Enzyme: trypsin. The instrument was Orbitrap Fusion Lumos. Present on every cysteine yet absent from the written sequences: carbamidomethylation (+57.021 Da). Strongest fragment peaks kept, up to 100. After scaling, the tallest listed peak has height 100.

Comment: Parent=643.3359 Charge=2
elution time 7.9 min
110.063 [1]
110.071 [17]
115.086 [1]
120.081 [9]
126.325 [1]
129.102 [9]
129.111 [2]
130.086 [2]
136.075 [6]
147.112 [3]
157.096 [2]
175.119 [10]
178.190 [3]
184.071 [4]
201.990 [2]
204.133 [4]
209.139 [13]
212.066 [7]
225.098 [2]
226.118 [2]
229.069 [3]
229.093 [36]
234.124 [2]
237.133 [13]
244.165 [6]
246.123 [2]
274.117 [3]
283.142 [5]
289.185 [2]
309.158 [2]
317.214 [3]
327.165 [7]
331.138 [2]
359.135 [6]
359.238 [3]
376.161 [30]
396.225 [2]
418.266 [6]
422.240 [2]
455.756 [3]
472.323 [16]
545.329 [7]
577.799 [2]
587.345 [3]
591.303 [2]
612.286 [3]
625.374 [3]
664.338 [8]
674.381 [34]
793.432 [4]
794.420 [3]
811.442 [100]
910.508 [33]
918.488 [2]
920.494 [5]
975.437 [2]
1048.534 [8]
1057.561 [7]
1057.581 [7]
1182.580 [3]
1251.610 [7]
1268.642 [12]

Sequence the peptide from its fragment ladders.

Precursor neutral mass is 1284.657 Da (m/z 643.3359, charge state 2+).

The y-ion series, read from the C-terminus, with a start of 19.018 (water plus a proton):
y1 175.119: +156.101 = R
y3 359.238: +184.119 = a gap consistent with A + L/I
y4 472.323: +113.085 = L/I
y5 587.345: +115.022 = D
y6 674.381: +87.036 = S
y7 811.442: +137.061 = H
y8 910.508: +99.066 = V
y9 1057.581: +147.073 = F
Last y ion to MH+: 228.08 = a gap consistent with M + P, or N + N

b ions in order from the N-terminus, measured from a proton (1.007):
b2 229.093: +228.086 = a gap consistent with M + P, or N + N
b3 376.161: +147.068 = F
b5 612.286: +236.125 = a gap consistent with H + V

Putting the steps together: <gap 228.086>FVHSDL<gap 184.119>R. This is not a full sequence. Any L could be I.

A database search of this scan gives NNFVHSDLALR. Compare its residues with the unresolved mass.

228.086 Da is NN, whose residues add up to 228.086.
184.119 Da is AL, whose residues add up to 184.121.
Total: 1284.657 Da calculated, 1284.657 Da from the precursor.

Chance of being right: 0.99
Fragment annotation:
m/z 110.071: immonium H
m/z 120.081: immonium F
m/z 175.119: y1
m/z 209.139: int. VH-CO
m/z 212.066: b2-NH3
m/z 225.098: int. HS
m/z 229.093: b2
m/z 237.133: int. VH
m/z 359.135: b3-NH3
m/z 359.238: y3
m/z 376.161: b3
m/z 455.756: y8++
m/z 472.323: y4
m/z 577.799: y10-NH3++
m/z 587.345: y5
m/z 612.286: b5
m/z 674.381: y6
m/z 793.432: y7-H2O
m/z 794.420: y7-NH3
m/z 811.442: y7
m/z 910.508: y8
m/z 1057.581: y9